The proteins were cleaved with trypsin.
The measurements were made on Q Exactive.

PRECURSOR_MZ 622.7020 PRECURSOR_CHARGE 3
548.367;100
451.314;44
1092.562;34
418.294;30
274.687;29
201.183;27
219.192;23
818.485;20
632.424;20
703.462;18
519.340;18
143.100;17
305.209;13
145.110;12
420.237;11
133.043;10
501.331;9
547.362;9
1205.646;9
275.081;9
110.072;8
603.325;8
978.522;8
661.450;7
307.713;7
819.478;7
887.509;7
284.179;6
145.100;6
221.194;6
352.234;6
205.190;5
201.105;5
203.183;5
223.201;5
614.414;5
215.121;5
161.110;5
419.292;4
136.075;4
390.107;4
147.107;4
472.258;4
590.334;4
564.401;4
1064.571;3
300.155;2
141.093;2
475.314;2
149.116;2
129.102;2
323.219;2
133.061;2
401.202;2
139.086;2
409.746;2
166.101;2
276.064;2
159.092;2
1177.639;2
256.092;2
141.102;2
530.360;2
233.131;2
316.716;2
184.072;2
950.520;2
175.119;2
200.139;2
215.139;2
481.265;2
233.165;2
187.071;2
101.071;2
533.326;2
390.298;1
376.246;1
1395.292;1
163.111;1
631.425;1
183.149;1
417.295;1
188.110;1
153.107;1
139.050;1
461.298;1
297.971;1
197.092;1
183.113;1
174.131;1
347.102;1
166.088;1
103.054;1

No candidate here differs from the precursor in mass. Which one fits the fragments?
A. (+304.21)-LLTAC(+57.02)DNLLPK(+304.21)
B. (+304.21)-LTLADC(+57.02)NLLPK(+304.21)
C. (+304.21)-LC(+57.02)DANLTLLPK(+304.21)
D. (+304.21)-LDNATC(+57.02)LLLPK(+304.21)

Option: B; peptide: (+304.21)-LTLADC(+57.02)NLLPK(+304.21).

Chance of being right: 99%
Peak assignments: 548.367 y2, 451.314 y1, 1092.562 b7, 418.294 b1, 274.687 y2^2, 818.485 b5, 632.424 b3, 703.462 b4, 519.340 b2, 305.209 intact tag, 133.043 C(cam) immonium, 501.331 b2-18, 1205.646 b8, 275.081 int C(+57.02)N, 978.522 b6, 661.450 y3, 614.414 b3-18, 390.107 int DC(+57.02)N, 1064.571 a7, 300.155 int LAD, 401.202 int TLAD, 276.064 int DC(+57.02), 530.360 y2-18, 950.520 a6, 215.139 int TL, 187.071 int AD, 390.298 a1, 347.102 int ADC(+57.02)